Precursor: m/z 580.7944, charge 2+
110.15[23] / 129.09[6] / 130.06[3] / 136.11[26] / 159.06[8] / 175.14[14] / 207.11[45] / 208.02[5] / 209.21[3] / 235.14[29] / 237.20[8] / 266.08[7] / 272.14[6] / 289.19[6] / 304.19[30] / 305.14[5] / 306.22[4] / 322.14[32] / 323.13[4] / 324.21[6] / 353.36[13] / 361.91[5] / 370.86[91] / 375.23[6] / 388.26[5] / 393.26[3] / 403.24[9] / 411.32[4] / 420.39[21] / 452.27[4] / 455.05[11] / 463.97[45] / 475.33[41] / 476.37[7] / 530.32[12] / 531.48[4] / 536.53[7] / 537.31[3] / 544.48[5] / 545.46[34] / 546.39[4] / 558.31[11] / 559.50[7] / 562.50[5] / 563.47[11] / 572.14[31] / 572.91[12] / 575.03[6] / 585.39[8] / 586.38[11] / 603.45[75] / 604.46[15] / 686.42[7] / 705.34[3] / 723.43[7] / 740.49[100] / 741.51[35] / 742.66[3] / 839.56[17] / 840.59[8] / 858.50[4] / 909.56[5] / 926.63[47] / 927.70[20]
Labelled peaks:
175.14	y1
289.19	y2
388.26	y3
475.33	y4
603.45	y5
740.49	y6
370.86	y6^2
839.56	y7
420.39	y7^2
926.63	y8
463.97	y8^2
545.46	y9^2
235.14	b2
322.14	b3
558.31	b5
686.42	b6
272.14	y2-17
585.39	y5-18
586.38	y5-17
723.43	y6-17
909.56	y8-17
455.05	y8-18^2
304.19	b3-18
403.24	b4-18
207.11	a2
393.26	a4
530.32	a5
572.14	parent-18^2
110.15	imm H
136.11	imm Y
476.37	y4+i
604.46	y5+i
741.51	y6+i
840.59	y7+i
927.70	y8+i
Likeliest peptide: AYSVHQSVNR
Match confidence: confident
Elemental formula: C49H77N17O16
Calculated monoisotopic mass: 1159.5734 Da
Mass error: +0.7 ppm
Share of listed intensity explained: 84%
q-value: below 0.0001
Organism: Toxoplasma gondii
Neutral mass: 1159.574 Da
Order not shown by the fragments: none

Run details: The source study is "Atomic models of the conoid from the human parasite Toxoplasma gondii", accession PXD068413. Taxon: Toxoplasma gondii. The protein sample was treated with trypsin for digestion. The mass spectrometer used for acquisition was Orbitrap Eclipse. Low-resolution MS/MS; allow 0.5 m/z on fragment masses.